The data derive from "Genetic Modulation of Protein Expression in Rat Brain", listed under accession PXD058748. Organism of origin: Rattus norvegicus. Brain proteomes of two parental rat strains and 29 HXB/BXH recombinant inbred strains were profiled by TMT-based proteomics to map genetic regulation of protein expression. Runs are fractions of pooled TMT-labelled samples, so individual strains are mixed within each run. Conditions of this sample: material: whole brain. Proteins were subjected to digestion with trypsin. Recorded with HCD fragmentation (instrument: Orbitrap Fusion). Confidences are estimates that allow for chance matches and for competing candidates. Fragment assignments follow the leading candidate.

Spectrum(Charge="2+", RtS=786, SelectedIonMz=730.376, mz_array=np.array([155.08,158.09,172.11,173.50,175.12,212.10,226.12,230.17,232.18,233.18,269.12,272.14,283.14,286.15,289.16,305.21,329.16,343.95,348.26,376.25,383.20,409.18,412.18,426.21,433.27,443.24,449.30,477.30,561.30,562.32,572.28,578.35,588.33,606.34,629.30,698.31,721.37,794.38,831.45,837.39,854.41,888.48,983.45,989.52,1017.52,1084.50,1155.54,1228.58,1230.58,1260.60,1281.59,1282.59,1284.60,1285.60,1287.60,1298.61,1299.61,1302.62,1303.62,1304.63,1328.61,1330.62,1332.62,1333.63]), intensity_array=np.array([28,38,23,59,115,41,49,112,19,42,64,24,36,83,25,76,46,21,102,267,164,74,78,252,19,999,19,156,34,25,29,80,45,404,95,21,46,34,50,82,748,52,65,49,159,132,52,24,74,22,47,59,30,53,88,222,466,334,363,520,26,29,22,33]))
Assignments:
175.12 → y1 +R
289.16 → y3 +GG
443.24 → y5 +PG
572.28 → y6 +E
629.30 → y7 +G
854.41 → y9 +PQ
983.45 → y10 +E
1084.50 → y11 +T
376.25 → b1 +(+304.21)-A
477.30 → b2 +T
606.34 → b3 +E
831.45 → b5 +PQ
888.48 → b6 +G
1017.52 → b7 +E
158.09 → y1-NH3
272.14 → y3-NH3
329.16 → y4-NH3
426.21 → y5-NH3
837.39 → y9-NH3
588.33 → b3-H2O
348.26 → a1
449.30 → a2
578.35 → a3
989.52 → a7
721.37 → precursor-H2O++
155.08 → internal PG
212.10 → internal PGG
226.12 → internal PQ
269.12 → internal PGGG
283.14 → internal PQG
412.18 → internal EPQG
305.21 → whole tag
Plausible peptides:
* (+304.21)-ATEPQGEPGGGR (99%)
Modifications: a TMTpro tag on the N-terminus; Chemical formula: C54[13C]7H99N17[15N]2O22; Calculated monoisotopic mass: 1458.7388 Da; Protein: Rab11 family-interacting protein 5 (Rab11fip5, A0A0G2K1W1); Protein positions: 684-695; Protein's organism: Rattus norvegicus; Order not fixed by the main ion series: P4-Q5, P8-G9